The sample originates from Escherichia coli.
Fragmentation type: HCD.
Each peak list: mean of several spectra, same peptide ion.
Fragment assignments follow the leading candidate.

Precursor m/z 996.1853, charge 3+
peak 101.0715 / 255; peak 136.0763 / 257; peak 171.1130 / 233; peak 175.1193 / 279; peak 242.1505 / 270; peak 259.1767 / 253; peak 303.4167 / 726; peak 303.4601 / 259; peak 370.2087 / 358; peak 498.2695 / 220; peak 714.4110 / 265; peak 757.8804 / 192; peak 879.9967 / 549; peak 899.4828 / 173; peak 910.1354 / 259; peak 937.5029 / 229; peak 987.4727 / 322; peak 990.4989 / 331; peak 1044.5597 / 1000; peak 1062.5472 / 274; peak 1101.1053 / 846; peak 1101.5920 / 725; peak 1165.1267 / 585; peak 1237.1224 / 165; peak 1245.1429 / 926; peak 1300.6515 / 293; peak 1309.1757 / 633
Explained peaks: 175.1193 is y1; 714.4110 is y6; 899.4828 is y8; 1062.5472 is y9; 879.9967 is y15(2+); 937.5029 is y16(2+); 1101.1053 is y19(2+); 1165.1267 is y20(2+); 1245.1429 is y21(2+); 1309.1757 is y22(2+); 171.1130 is b2; 242.1505 is b3; 370.2087 is b4; 498.2695 is b5; 1300.6515 is y22-NH3(2+); 990.4989 is parent-NH3(3+); 101.0715 is imm(Q); 136.0763 is imm(Y); 1101.5920 is y19(2+)+i
Candidates, best first:
* LGAQQC[+57.0215]QLVDDSLVRQLYNAPTIVER, 0.99
Monoisotopic mass: 2985.5342 Da